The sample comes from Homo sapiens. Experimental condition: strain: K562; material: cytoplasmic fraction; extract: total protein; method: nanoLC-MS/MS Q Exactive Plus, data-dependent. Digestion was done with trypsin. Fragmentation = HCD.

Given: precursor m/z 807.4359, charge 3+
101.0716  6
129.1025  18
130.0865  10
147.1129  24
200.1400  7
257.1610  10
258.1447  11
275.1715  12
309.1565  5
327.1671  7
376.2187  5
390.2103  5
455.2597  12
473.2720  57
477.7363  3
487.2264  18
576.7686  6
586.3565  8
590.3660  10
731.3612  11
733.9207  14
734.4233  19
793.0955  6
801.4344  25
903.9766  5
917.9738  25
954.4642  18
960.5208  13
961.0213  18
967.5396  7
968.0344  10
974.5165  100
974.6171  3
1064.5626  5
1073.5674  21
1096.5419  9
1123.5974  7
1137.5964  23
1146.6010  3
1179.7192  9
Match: SQRDPLAADESAPQRVLLPTQK
Confidence: 0.90
Mods: none; Error: +1.6 ppm; Share of listed intensity explained: 85%; Backbone bonds with an ion: 8 of 21; Source protein: Protein LTV1 homolog (LTV1, Q96GA3); Position in protein: 24-45; Precursor neutral mass: 2419.286 Da; Residues whose order the peaks leave open: S1-D4, P5-D9, E10-A12, P13-L17
Fragment ions: 147.1129 [y1] | 275.1715 [y2] | 376.2187 [y3] | 473.2720 [y4] | 586.3565 [y5] | 1179.7192 [y10] | 590.3660 [y10^2] | 733.9207 [y13^2] | 967.5396 [y18^2] | 487.2264 [b4] | 954.4642 [b9] | 477.7363 [b9^2] | 917.9738 [b17^2] | 974.5165 [b18^2] | 1073.5674 [b20^2] | 1137.5964 [b21^2] | 129.1025 [y1-H2O] | 130.0865 [y1-NH3] | 257.1610 [y2-H2O] | 258.1447 [y2-NH3] | 455.2597 [y4-H2O] | 576.7686 [b11-H2O^2] | 1064.5626 [b20-H2O^2] | 801.4344 [prec-H2O^3] | 309.1565 [PTQ-H2O internal] | 327.1671 [PTQ internal] | 101.0716 [Q immonium] | 734.4233 [y13^2 iso1] | 968.0344 [y18^2 iso1]